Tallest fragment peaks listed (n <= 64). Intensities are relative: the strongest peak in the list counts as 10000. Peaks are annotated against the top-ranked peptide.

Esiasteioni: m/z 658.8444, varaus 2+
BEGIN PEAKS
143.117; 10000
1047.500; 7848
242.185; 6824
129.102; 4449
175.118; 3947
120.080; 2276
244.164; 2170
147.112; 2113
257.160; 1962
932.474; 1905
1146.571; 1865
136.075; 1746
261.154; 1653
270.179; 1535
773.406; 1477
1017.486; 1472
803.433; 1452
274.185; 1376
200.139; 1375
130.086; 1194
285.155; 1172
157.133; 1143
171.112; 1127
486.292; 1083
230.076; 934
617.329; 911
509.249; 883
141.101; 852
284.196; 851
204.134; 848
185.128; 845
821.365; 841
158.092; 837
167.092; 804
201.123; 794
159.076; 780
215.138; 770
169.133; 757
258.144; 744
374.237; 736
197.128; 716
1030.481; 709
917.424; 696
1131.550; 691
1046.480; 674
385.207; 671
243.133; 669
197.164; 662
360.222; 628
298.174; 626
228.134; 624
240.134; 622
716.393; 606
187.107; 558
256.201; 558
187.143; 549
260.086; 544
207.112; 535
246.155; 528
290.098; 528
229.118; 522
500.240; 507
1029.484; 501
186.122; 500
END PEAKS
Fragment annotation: y1+ +R = 175.118; y5+ = 617.329; y7+ +SV = 803.433; y8+ +E = 932.474; y9+ +D = 1047.500; y10+ +V = 1146.571; b1+ +[Carbamidomethyl]-L = 171.112; b2+ +V = 270.179; b3+ +D = 385.207; b9+ = 1029.484; y1-NH3+ = 158.092; y9-NH3+ = 1030.481; a1+ = 143.117; a2+ = 242.185; int(SV) = 187.107
Top candidate: [Carbamidomethyl]-LVDESVNSQLR [0.70]
Precursor neutral mass: 1315.674 Da

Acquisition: Biological source: Arabidopsis thaliana. Cleavage enzyme: trypsin. Measured on LTQ (HCD).